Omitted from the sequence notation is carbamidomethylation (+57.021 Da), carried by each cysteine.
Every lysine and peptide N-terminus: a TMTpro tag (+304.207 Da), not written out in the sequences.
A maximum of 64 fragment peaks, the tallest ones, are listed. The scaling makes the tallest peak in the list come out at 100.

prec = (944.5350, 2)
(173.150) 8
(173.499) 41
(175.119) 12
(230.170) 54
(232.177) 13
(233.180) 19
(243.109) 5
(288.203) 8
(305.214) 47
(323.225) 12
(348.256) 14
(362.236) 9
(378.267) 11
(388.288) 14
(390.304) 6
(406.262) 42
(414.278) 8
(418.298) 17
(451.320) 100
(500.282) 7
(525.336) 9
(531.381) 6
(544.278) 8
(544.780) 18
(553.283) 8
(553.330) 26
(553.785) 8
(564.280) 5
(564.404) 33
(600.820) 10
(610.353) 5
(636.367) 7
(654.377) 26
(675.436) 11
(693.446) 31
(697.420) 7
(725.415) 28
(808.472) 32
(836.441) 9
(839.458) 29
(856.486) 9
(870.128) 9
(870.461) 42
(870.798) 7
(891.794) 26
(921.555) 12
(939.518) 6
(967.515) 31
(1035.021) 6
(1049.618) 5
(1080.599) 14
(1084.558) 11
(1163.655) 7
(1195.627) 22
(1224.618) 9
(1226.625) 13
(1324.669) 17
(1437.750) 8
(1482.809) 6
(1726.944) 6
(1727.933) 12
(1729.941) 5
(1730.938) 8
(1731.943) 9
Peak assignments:
451.320 → y1
564.404 → y2
693.446 → y3
808.472 → y4
921.555 → y5
1049.618 → y6
1163.655 → y7
1482.809 → y10
406.262 → b1
553.330 → b2
654.377 → b3
725.415 → b4
839.458 → b5
967.515 → b6
1080.599 → b7
1195.627 → b8
1324.669 → b9
1437.750 → b10
675.436 → y3-H2O
636.367 → b3-H2O
378.267 → a1
525.336 → a2
697.420 → a4
939.518 → a6
243.109 → int. NQ
305.214 → intact tag
ID: TFTANQIDEIK
Reliability: 99%
Modifications: only the fixed ones; Calculated monoisotopic mass: 1887.0599 Da; Mass error: -2.3 ppm; Bond coverage: 10 of 10; Species: Rattus norvegicus; Residues the ladder does not order: none

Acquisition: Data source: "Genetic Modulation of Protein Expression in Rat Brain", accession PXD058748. In terms of species, the sample is from Rattus norvegicus. Recorded for this sample: material: whole brain. The proteins were cleaved with trypsin. Fragment spectra were generated by HCD and measured on Orbitrap Fusion.